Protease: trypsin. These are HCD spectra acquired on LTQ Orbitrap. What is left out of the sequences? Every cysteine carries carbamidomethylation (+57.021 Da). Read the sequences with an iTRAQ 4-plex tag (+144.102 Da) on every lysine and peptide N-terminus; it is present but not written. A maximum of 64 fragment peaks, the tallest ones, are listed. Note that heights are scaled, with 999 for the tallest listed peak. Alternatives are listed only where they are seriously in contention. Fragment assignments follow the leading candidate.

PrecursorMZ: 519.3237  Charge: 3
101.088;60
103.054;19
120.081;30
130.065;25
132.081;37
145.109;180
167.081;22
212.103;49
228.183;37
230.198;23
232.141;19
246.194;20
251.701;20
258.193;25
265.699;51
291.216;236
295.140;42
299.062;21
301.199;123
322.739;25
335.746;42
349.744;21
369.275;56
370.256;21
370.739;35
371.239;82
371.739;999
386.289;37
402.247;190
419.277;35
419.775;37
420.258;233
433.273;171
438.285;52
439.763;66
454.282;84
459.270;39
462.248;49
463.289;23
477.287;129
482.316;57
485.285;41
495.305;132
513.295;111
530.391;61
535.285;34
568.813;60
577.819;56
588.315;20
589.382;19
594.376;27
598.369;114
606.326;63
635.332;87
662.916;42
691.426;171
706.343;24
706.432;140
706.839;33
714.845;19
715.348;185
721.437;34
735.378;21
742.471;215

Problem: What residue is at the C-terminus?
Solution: Lysine, K.

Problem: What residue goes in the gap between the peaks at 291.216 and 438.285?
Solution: That is a gap of 147.069, so it matches phenylalanine (F) (residue mass 147.068).

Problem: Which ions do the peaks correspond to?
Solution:
  291.22 y1
  438.29 y2
  495.31 y3
  594.38 y4
  691.43 y5
  482.32 y6++
  589.38 y8++
  662.92 y9++
  232.14 b1
  433.27 b5++
  462.25 b3-H2O
  120.08 imm F
  145.11 whole tag

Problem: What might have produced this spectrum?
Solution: {"SFTIKPVGFK": 0.99}